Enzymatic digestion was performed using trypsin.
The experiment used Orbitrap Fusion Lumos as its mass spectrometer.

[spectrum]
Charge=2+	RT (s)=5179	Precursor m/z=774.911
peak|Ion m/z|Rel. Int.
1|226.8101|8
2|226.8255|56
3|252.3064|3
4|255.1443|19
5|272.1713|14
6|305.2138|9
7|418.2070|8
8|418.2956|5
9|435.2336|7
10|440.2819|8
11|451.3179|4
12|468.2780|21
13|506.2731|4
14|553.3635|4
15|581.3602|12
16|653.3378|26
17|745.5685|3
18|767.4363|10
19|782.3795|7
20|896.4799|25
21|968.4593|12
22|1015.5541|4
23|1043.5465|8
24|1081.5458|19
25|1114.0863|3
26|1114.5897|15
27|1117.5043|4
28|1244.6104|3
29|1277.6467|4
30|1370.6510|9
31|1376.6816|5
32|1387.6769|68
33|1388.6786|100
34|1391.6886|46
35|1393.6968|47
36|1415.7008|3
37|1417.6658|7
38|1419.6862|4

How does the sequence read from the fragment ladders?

The precursor m/z of 774.911 at charge 2+ translates to a neutral mass of 1547.807 Da.

y series | from C-terminus | start H2O + H+ (19.018):
y2 272.1713: +253.1535 = perhaps P + R (order unknown)
y3 435.2336: +163.0623 = Y
y4 506.2731: +71.0395 = A
y5 653.3378: +147.0647 = F
y6 782.3795: +129.0417 = E
y7 968.4593: +186.0798 = W
y8 1081.5458: +113.0865 = L/I
Delta (MH+ - last y): 467.27 = Y with the terminal +304.21

Series: b; read from: N-terminus; start: a proton (1.007):
b1 468.2780: +467.2707 = Y with the terminal +304.21
b2 581.3602: +113.0822 = L/I
b3 767.4363: +186.0761 = W
b4 896.4799: +129.0436 = E
b5 1043.5465: +147.0666 = F
b6 1114.5897: +71.0432 = A
b7 1277.6467: +163.0570 = Y
Last b -> MH+ - H2O (whole peptide): 253.16 = perhaps P + R (order unknown)

Sequence with mass gaps: [TMTpro]-YLWEFAY<253.1535>. I and L are not distinguished.

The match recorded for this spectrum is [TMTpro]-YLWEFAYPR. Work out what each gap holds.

PR weighs 253.154, for the gap of 253.1535.
The whole peptide comes to 1547.810 Da, against 1547.807 measured.

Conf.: near certain
Fragment matches:
ion	m/z
y2 +PR	272.1713
y3 +Y	435.2336
y4 +A	506.2731
y5 +F	653.3378
y6 +E	782.3795
y7 +W	968.4593
y8 +L	1081.5458
b1 +[TMTpro]-Y	468.2780
b2 +L	581.3602
b3 +W	767.4363
b4 +E	896.4799
b5 +F	1043.5465
b6 +A	1114.5897
b7 +Y	1277.6467
y2-NH3	255.1443
y3-NH3	418.2070
a1	440.2819
a2	553.3635
a5	1015.5541
intact tag	305.2138